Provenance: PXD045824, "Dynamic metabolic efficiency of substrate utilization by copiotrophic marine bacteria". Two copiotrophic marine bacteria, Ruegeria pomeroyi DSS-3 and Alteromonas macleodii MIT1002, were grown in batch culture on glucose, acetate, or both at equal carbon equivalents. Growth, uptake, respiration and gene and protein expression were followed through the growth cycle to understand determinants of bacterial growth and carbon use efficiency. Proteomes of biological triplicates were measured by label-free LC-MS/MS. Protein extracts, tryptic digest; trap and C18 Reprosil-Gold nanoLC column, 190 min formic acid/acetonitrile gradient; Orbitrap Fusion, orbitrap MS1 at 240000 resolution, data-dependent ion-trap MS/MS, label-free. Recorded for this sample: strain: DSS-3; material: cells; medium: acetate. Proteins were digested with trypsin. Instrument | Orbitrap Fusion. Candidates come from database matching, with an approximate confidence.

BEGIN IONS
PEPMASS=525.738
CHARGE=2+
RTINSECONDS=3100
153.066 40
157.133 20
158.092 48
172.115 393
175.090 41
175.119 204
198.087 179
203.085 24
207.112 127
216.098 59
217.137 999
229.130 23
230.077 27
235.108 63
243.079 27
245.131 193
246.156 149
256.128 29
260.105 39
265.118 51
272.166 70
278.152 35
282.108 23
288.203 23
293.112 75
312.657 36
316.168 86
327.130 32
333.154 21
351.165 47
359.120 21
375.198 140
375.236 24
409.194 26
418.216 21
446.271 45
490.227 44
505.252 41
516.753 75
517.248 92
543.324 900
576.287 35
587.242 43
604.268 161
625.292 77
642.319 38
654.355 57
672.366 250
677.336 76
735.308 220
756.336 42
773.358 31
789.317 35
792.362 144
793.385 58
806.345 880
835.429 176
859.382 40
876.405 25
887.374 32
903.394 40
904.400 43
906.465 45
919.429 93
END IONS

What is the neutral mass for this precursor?
1049.461 Da [(m/z − 1.00728) × 2].

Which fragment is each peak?
158.092 is y1-NH3, 175.090 is internal-AM-CO, 175.119 is y1, 203.085 is internal-AM, 217.137 is a2, 229.130 is y2-NH3, 230.077 is internal-ND, 245.131 is b2, 246.156 is y2, 316.168 is b3, 359.120 is internal-NDE, 375.198 is y3, 490.227 is y4, 587.242 is y5-NH3, 604.268 is y5, 735.308 is y6, 789.317 is y7-NH3, 806.345 is y7, 919.429 is y8

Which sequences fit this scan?
MIAMNDEAR
How sure: 0.99
Probable co-eluting peptide: GSAYEPASIR (2+), giving 216.098 is b3, 288.203 is y2, 375.236 is y3, 446.271 is y4, 543.324 is y5, 672.366 is y6, 835.429 is y7, 876.405 is b9, 906.465 is y8